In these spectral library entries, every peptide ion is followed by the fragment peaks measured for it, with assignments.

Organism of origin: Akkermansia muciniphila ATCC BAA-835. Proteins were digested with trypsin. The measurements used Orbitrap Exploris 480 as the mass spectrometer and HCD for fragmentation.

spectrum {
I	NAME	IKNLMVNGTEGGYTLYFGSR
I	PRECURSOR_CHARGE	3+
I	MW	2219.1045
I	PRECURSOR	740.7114
m/z (Th),Rel. Int.,ion
102.055,8.94,imm. E
104.053,8.44,imm. M
110.071,6.05,
120.081,6.02,imm. F
129.102,32.10,
136.076,43.68,imm. Y
175.119,7.98,y(1)
187.144,8.81,internal TL-CO
215.140,8.12,internal TL
228.134,5.76,internal NL
242.186,6.54,b(2)
251.103,10.14,
319.172,21.97,y(3)
356.232,6.05,b(3)
359.174,5.33,internal NLM
364.186,7.07,
384.225,6.51,
466.241,51.76,y(4)
469.315,5.08,b(4)
515.266,5.71,
600.356,8.83,b(5)
629.305,100.00,y(5)
699.428,12.59,b(6)
742.388,53.76,y(6)
813.461,5.27,b(7)
843.437,62.35,y(7)
847.452,11.96,
930.503,6.06,
931.511,13.23,
932.511,16.71,
990.526,5.33,
1003.550,6.87,
1006.502,15.19,y(8)
1063.519,14.98,y(9)
1102.544,7.03,y(10)-H2O
1103.571,5.06,
1120.542,38.55,y(10)
1122.532,6.30,
1214.625,8.78,b(12)
1249.585,13.65,y(11)
}
How sure: very strong

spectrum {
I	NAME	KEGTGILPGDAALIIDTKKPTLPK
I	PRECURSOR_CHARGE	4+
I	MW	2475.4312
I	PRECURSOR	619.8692
m/z (Th),Rel. Int.,ion
120.081,13.37,
129.102,32.03,y(1)-H2O
201.124,11.51,
244.165,30.40,y(2)
270.109,20.53,internal PGD
412.179,12.76,
417.700,12.74,
456.798,12.12,y(8)^2
473.232,12.78,b(5)
481.731,24.55,
525.267,20.75,internal PGDAAL
539.242,22.45,
555.351,15.99,y(5)
558.324,13.66,a(6)
581.293,14.58,
586.319,100.00,b(6)
593.353,88.33,y(17)^3
595.787,32.98,
610.322,14.83,
627.396,14.93,y(11)^2
638.351,16.33,
671.413,14.06,a(7)
683.939,14.81,y(12)^2
684.449,13.04,
697.338,15.23,
699.404,61.18,b(7)
718.121,12.83,
719.457,13.96,y(13)^2
741.401,16.88,
750.391,43.09,
764.428,19.71,
764.927,30.30,
828.953,11.35,
840.999,34.96,y(16)^2
889.527,78.61,y(17)^2
891.007,13.11,
903.990,36.55,
953.527,11.74,
1027.619,15.71,y(9)
1140.702,18.95,y(10)
}
How sure: very strong

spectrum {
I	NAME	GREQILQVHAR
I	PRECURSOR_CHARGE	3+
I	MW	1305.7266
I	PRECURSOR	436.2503
m/z (Th),Rel. Int.,ion
101.071,18.55,imm. Q
110.072,12.49,imm. H
175.119,18.75,y(1)
192.111,17.80,y(3)^2
222.123,8.65,
236.118,7.59,b(4)^2
241.647,8.29,y(4)^2
246.156,18.09,y(2)
270.151,8.72,
278.664,22.88,
292.661,8.76,b(5)^2
296.670,6.39,
297.161,10.11,y(5)-NH3^2
335.205,9.79,
343.174,4.50,b(3)
344.699,4.92,
348.174,4.49,
360.198,9.31,
362.218,4.84,y(6)^2
366.191,8.98,y(3)-NH3
383.215,67.48,y(3)
430.577,5.63,precursor-NH3^3
443.239,7.73,a(4)
465.257,3.56,y(4)-NH3
471.231,93.85,b(4)
482.283,69.78,y(4)
492.267,4.72,
556.321,38.35,a(5)
567.295,3.50,
584.315,100.00,b(5)
592.327,7.01,
593.316,36.35,y(5)-NH3
610.342,89.75,y(5)
669.404,11.04,a(6)
697.400,43.99,b(6)
706.396,8.67,y(6)-NH3
723.426,27.78,y(6)
797.467,5.50,a(7)
825.459,26.66,b(7)
924.534,5.53,b(8)
}
How sure: very strong